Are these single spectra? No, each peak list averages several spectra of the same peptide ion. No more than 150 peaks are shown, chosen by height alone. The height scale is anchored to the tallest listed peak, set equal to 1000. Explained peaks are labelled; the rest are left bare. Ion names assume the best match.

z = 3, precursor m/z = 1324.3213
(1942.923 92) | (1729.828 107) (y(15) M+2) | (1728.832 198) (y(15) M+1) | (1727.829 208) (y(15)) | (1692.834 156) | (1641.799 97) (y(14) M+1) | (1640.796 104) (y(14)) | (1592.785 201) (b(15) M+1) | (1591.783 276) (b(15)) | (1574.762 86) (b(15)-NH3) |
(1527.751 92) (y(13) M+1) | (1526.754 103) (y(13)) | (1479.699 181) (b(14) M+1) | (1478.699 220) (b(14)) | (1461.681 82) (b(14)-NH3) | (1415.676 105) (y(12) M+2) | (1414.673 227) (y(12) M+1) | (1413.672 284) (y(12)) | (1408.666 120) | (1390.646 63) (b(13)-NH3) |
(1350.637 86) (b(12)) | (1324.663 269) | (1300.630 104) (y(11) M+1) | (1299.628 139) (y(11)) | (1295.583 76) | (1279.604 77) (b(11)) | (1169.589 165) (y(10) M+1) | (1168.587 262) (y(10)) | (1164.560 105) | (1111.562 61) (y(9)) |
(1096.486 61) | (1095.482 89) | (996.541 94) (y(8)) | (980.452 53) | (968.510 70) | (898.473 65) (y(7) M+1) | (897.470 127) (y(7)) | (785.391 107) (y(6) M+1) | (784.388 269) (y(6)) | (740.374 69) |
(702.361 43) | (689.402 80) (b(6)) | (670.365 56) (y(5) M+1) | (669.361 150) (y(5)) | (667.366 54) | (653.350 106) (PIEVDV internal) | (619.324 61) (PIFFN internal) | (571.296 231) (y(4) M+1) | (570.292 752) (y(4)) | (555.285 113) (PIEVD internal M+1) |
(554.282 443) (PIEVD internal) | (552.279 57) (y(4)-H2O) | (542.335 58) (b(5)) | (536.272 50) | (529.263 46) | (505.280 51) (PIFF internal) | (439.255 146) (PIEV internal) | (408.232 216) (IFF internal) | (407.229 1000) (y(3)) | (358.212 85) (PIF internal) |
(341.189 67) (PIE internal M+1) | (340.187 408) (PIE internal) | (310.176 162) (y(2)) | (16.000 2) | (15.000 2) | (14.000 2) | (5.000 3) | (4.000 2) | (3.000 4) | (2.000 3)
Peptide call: IAPIFFNTMEDAGALPIEVDVSNLNMGDVIDVYPYK [0.99]
Modified residues: none; Formula: C181H276N40O56S2; Calculated monoisotopic mass: 3969.9420 Da; Bond coverage: 20 of 35; Order not fixed by the main ion series: I1-F5, N7-D11, G13-A14, P16-V21, Y35-K36

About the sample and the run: Species: Escherichia coli. Precursor fragmentation: HCD.